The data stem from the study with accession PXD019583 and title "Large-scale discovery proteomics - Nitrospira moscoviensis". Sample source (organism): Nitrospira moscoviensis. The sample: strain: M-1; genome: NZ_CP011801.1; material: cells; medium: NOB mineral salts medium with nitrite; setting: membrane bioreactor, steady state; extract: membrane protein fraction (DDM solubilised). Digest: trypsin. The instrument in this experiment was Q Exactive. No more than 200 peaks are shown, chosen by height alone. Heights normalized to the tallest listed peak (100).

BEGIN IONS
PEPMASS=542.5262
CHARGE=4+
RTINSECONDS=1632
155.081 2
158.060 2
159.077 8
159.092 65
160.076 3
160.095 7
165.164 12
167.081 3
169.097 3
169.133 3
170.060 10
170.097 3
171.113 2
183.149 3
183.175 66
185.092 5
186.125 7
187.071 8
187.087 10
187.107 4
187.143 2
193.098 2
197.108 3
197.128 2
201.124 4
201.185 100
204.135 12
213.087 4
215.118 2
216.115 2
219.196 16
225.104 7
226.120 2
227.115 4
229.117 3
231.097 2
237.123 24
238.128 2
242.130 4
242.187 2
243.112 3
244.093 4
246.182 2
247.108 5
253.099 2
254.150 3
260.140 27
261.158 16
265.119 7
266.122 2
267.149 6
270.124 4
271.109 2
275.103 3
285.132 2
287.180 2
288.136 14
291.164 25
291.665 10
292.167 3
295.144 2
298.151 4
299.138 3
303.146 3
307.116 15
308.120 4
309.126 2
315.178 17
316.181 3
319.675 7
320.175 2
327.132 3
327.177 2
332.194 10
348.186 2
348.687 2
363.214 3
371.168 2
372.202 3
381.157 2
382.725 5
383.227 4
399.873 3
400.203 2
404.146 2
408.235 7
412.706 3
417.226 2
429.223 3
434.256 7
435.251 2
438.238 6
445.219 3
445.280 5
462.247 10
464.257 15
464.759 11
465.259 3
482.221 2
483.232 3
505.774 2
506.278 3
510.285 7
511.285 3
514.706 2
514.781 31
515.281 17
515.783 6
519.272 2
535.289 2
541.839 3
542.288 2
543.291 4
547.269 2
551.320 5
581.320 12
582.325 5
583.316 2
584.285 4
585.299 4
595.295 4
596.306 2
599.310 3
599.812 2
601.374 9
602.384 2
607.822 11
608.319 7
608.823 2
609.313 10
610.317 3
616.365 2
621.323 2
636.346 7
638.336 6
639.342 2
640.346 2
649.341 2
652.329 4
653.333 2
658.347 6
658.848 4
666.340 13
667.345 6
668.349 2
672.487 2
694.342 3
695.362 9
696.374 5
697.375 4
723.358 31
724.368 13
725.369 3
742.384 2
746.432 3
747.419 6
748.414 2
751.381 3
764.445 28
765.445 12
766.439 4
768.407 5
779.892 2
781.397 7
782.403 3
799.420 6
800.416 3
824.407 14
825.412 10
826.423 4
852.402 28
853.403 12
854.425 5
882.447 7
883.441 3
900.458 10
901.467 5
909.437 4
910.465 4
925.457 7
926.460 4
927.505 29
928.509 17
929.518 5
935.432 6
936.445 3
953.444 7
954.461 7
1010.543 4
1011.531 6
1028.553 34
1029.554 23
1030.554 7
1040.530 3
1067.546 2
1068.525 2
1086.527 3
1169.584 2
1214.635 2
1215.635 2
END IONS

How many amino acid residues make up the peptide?
It contains 19 residues.

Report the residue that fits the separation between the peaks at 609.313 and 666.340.
The difference is 57.027, which corresponds to glycine (G), residue mass 57.021.

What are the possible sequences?
ASRFFGGETWTYYRIAGGK [0.99]

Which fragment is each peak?
b2 = 159.077; imm W = 159.092; imm W isotope = 160.095; y2-H2O = 186.125; int(GE) = 187.071; y2-NH3 = 187.107; y2 = 204.135; int(ET-H2O) = 213.087; int(ET) = 231.097; int(TY-CO) = 237.123; int(TY-CO) isotope = 238.128; int(GGE) = 244.093; int(TY-H2O) = 247.108; int(TW-CO) = 260.140; y3 = 261.158; int(TY) = 265.119; int(TY) isotope = 266.122; int(FF-CO) = 267.149; int(TW-H2O) = 270.124; a3 = 287.180; int(TW) = 288.136; int(FF) = 295.144; b3-NH3 = 298.151; b3 = 315.178; b3 isotope = 316.181; int(YR) = 320.175; y4 = 332.194; y7++ = 382.725; y7++ isotope = 383.227; a4 = 434.256; b4-NH3 = 445.219; y5 = 445.280; b4 = 462.247; y8++ = 464.257; y8++ isotope = 464.759; y8++ 2nd isotope = 465.259; y9-H2O++ = 505.774; y9++ = 514.781; y9++ isotope = 515.281; y9++ 2nd isotope = 515.783; a5 = 581.320; a5 isotope = 582.325; int(TYYR) = 584.285; y10-NH3++ = 599.310; y10-NH3++ isotope = 599.812; y6 = 601.374; y10++ = 607.822; y10++ isotope = 608.319; y10++ 2nd isotope = 608.823; b5 = 609.313; b5 isotope = 610.317; y11-H2O++ = 649.341; y11++ = 658.347; y11++ isotope = 658.848; b6 = 666.340; b6 isotope = 667.345; b6 2nd isotope = 668.349; a7 = 695.362; b7 = 723.358; b7 isotope = 724.368; b7 2nd isotope = 725.369; y7-NH3 = 747.419; y13++ = 751.381; y7 = 764.445; y7 isotope = 765.445; y14++ = 779.892; a8 = 824.407; a8 isotope = 825.412; a8 2nd isotope = 826.423; b8 = 852.402; b8 isotope = 853.403; b15-H2O++ = 909.437; a9 = 925.457; a9 isotope = 926.460; y8 = 927.505; y8 isotope = 928.509; y8 2nd isotope = 929.518; b9-H2O = 935.432; b9 = 953.444; y9-H2O = 1010.543; y9-NH3 = 1011.531; y9 = 1028.553; y9 isotope = 1029.554; y9 2nd isotope = 1030.554; y10 = 1214.635; y10 isotope = 1215.635

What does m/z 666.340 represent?
The ion b6 accounts for m/z 666.340: the first 6 residues (ASRFFG), charge 1+.